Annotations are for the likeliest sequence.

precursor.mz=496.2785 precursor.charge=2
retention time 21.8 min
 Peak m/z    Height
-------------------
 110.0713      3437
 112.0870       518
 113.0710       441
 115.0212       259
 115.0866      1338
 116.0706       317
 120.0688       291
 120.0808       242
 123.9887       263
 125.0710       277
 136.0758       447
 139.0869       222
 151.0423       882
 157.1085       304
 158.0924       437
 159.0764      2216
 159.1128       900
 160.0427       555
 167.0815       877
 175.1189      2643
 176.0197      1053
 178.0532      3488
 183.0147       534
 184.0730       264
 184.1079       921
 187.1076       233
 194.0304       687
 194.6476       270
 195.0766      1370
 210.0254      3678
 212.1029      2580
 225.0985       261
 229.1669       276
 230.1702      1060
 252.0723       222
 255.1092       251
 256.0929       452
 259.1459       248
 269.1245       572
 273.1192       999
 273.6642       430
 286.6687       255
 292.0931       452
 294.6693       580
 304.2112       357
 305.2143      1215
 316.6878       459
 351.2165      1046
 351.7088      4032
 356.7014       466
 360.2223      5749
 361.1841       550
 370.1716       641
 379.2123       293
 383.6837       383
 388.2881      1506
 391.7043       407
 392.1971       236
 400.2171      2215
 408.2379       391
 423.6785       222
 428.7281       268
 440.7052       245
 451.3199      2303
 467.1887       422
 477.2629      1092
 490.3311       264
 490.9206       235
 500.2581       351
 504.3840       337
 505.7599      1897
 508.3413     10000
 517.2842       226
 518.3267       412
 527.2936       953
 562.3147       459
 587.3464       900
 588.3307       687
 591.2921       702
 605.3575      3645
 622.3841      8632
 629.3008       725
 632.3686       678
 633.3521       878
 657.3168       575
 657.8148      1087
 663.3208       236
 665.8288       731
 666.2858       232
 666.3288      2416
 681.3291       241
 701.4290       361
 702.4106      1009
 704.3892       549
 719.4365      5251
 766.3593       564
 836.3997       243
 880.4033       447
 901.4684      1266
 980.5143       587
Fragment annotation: 451.32 y1+ | 508.34 y2+ | 622.38 y3+ | 719.44 y4+ | 360.22 y4++ | 159.08 b2+ | 273.12 b3+ | 370.17 b4+ | 490.33 y2-H2O+ | 605.36 y3-NH3+ | 701.43 y4-H2O+ | 702.41 y4-NH3+ | 351.71 y4-NH3++ | 255.11 b3-H2O+ | 256.09 b3-NH3+ | 467.19 b5-NH3+ | 184.11 internal NP-CO | 212.10 internal NP | 269.12 internal GNP | 305.21 cleaved tag
Likeliest peptide: TGNPNGK(tmtpro) (high, 95%)
Modified residues: a TMTpro tag on K7; Chemical formula: C35[13C]7H71N11[15N]2O14; Calculated mass: 990.5419 Da; Mass error: +0.6 ppm; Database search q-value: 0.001; Order taken from the database: T1-G2

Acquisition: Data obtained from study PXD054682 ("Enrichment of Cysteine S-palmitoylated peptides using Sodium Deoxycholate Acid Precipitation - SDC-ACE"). Species listed for the study: Acyrthosiphon pisum and Mus musculus. The protease here was trypsin. Fragmentation by HCD.